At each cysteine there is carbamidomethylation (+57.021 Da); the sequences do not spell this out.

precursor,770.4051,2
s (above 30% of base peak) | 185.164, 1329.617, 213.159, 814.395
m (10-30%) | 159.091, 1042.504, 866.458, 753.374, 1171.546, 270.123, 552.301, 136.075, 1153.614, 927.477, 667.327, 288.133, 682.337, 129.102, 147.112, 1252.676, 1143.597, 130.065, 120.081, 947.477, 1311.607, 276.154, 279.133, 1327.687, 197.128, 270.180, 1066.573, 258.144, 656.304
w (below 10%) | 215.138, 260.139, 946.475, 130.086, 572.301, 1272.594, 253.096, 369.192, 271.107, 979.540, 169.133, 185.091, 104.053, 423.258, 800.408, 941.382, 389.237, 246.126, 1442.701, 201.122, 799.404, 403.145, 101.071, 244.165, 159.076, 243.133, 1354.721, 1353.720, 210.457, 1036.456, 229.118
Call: WTVSSILAGSDYLK
Estimated confidence: almost certain, 99%
Modified residues: none; Matched intensity: 30%; Protein: Eukaryotic translation initiation factor 3 subunit D (LOC116299508, A0A6P8I609); Residues the ladder does not order: G9-D11, Y12-L13
Assigned peaks: 129.102 y1-H2O, 130.086 y1-NH3, 136.075 imm. Y, 147.112 y1, 159.091 imm. W, 260.139 a2, 270.123 b2-H2O, 288.133 b2, 369.192 b3-H2O, 423.258 y3, 682.337 y6, 753.374 y7, 866.458 y8, 979.540 y9, 1066.573 y10, 1153.614 y11, 1252.676 y12, 1353.720 y13, 1354.721 y13 13C

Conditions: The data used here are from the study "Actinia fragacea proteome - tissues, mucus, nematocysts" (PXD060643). This sample is of Actinia fragacea origin. Sample conditions: material: nematocysts; extract: SDT buffer protein extract, trypsin digest. Protease: trypsin. Data were collected on Q Exactive HF.